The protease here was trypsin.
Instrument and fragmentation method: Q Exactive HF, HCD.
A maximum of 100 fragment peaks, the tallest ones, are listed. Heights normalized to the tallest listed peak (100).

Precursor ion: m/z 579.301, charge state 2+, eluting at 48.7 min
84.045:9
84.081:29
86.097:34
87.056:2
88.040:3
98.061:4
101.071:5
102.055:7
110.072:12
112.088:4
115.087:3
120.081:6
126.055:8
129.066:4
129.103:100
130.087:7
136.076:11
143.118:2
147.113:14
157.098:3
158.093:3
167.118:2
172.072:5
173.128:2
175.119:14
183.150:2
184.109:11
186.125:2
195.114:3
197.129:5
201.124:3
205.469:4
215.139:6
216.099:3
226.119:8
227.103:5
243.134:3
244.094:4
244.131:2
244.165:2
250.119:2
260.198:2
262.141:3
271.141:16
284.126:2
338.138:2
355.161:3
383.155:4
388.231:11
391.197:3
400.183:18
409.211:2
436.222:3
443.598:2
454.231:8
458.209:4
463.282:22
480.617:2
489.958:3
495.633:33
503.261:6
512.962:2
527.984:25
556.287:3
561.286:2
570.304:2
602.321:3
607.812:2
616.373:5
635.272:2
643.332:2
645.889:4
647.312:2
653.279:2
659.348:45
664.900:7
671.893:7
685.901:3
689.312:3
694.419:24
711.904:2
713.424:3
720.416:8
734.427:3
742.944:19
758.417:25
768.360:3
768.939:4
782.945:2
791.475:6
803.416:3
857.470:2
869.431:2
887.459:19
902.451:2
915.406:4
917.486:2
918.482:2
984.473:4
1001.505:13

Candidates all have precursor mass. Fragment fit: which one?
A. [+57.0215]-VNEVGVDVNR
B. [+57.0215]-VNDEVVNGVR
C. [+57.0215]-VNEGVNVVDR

A

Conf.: 85%
Assigned peaks: 129.103 (a1); 659.348 (y6); 758.417 (y7); 887.459 (y8); 400.183 (b3); 271.141 (b2); 175.119 (y1); 1001.505 (y9); 388.231 (y3); 84.045 (imm. E-H2O); 102.055 (imm. E); 503.261 (y4); 383.155 (b3-NH3); 112.088 (imm. R-NH3); 984.473 (y9-NH3); 602.321 (y5); 157.098 (b1); 158.093 (y1-NH3); 88.040 (imm. D); 87.056 (imm. N); 869.431 (b8)